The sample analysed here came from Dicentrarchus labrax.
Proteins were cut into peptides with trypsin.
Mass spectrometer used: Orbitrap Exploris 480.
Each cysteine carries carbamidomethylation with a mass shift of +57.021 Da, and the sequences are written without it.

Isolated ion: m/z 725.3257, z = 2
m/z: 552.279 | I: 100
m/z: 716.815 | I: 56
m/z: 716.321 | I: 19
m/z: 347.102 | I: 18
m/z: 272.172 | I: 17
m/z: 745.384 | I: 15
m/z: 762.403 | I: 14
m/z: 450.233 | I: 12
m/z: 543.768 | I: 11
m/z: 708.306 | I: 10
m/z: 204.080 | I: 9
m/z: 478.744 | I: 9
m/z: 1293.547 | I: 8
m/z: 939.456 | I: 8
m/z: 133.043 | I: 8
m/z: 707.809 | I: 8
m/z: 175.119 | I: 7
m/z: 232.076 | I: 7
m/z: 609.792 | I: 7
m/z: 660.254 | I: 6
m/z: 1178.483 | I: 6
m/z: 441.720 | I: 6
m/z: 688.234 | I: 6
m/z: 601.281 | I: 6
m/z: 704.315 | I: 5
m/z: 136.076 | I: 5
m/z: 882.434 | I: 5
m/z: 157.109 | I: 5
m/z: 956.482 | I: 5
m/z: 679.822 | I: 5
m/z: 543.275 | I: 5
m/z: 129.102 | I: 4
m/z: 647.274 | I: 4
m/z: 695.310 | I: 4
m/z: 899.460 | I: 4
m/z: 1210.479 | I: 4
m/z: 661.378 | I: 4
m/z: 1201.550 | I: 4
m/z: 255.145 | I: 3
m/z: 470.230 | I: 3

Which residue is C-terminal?
Arginine, written R.

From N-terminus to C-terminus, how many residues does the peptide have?
Residues: 13.

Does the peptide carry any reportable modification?
None.

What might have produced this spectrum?
CADFGHGGGYRPR (99%)

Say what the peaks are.
y1 +R 175.119, y2 +P 272.172, y7 762.403, y8 +H 899.460, y8^2+ 450.233, y9 +G 956.482, y9^2+ 478.744, y10^2+ +F 552.279, y11^2+ +D 609.792, b2 +CA 232.076, b3 +D 347.102, b11 1178.483, y1-H2O 157.109, y2-NH3 255.145, y8-NH3 882.434, y8-NH3^2+ 441.720, y9-NH3 939.456, y9-NH3^2+ 470.230, y10-NH3^2+ 543.768, y11-NH3 1201.550, y11-NH3^2+ 601.281, a1 133.043, a2 204.080, p-H2O^2+ 716.321, p-NH3^2+ 716.815, imm(Y) 136.076

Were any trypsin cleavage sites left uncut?
Missed cleavages: none.

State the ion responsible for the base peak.
Assignment for m/z 552.279: y10^2+, i.e. the last 10 residues (FGHGGGYRPR), charge 2+.

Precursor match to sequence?
The theoretical m/z is 725.3257, which gives an error of +0.1 ppm.